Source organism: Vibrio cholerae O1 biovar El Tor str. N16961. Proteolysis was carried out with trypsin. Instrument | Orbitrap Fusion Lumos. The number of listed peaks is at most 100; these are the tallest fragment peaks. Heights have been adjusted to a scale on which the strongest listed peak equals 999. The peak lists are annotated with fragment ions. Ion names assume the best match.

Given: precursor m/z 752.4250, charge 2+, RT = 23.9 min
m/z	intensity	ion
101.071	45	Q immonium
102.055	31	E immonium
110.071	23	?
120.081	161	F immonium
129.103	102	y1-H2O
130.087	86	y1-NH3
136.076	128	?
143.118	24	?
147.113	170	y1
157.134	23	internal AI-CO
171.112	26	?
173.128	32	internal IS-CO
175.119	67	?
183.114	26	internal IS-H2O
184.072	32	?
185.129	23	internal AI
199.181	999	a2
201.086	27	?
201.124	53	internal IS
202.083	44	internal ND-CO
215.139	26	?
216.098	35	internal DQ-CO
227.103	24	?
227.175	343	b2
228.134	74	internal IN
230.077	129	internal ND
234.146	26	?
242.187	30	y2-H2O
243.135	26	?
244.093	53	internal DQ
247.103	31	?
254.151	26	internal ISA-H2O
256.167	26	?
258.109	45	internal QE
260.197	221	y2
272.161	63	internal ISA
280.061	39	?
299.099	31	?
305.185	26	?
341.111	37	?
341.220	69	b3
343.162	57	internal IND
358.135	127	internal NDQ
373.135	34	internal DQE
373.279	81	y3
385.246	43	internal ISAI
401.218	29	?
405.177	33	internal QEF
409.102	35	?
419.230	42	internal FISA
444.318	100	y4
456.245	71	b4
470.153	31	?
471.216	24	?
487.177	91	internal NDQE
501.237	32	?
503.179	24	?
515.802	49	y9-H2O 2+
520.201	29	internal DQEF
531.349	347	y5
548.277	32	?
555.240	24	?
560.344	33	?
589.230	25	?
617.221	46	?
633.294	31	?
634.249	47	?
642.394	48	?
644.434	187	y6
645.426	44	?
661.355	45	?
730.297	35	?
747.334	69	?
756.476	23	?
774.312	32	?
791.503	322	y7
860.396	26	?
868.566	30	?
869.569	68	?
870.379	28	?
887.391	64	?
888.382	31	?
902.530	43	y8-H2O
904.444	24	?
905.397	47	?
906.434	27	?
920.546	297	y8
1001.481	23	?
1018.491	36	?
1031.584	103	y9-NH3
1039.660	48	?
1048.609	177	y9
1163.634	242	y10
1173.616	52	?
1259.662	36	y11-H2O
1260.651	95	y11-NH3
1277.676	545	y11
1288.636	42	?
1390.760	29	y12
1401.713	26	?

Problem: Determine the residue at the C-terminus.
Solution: The residue is lysine (K).

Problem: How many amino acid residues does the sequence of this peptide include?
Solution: It has 13 residues.

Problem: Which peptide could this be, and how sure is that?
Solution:
1. LINDQEFISAILK [secure, 99%]

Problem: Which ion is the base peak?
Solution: The peak at m/z 199.181 is a2: the first 2 residues (LI), charge 1+, minus CO.

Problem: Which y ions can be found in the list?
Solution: y1, y2, y3, y4, y5, y6, y7, y8, y9, y10, y11 and y12.

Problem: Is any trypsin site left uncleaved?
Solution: None were missed.

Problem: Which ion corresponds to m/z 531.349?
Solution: The m/z 531.349 peak is y5, meaning the last 5 residues (SAILK), charge 1+.